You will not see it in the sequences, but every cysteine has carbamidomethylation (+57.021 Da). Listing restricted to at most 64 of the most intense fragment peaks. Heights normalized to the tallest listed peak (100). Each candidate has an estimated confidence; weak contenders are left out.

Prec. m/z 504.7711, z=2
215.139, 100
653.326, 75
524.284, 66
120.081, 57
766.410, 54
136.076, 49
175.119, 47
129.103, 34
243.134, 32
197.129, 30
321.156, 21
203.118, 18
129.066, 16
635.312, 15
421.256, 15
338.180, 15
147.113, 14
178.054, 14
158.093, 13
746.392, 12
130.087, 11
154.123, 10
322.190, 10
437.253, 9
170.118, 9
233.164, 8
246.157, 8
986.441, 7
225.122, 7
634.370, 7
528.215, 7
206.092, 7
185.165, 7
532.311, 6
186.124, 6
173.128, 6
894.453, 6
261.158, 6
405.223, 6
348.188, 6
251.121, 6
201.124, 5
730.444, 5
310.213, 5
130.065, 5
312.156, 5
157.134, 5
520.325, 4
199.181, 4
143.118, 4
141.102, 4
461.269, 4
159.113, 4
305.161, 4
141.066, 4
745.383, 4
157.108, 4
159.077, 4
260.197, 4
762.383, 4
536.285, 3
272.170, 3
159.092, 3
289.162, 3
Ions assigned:
  175.119 y1
  338.180 y2
  437.253 y3
  524.284 y4
  653.326 y5
  766.410 y6
  243.134 b2
  157.108 y1-H2O
  158.093 y1-NH3
  321.156 y2-NH3
  635.312 y5-H2O
  225.122 b2-H2O
  215.139 a2
  136.076 Y immonium
Proposed sequence: EIIESVYR (high, 99%)
PTMs: none; Formula: C45H73N11O15; Monoisotopic mass: 1007.5288 Da; Precursor error: -1.1 ppm; Share of listed intensity explained: 54%; Backbone bonds with an ion: 6 of 7; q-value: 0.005

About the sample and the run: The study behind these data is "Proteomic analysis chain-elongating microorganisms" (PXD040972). Cell pellets lysed by bead beating in TEAB/NaDOC/B-PER, TCA precipitation, reduction, alkylation, trypsin digestion, HLB SPE; nanoLC C18 (EASY-nLC 1200) with Q Exactive Plus Orbitrap, DDA top 10, label-free quantification. Sample details: organism: Clostridium kluyveri-dominated enrichment culture; material: cell pellet; medium: mineral medium. Proteins were cut into peptides with trypsin. Acquired with HCD fragmentation.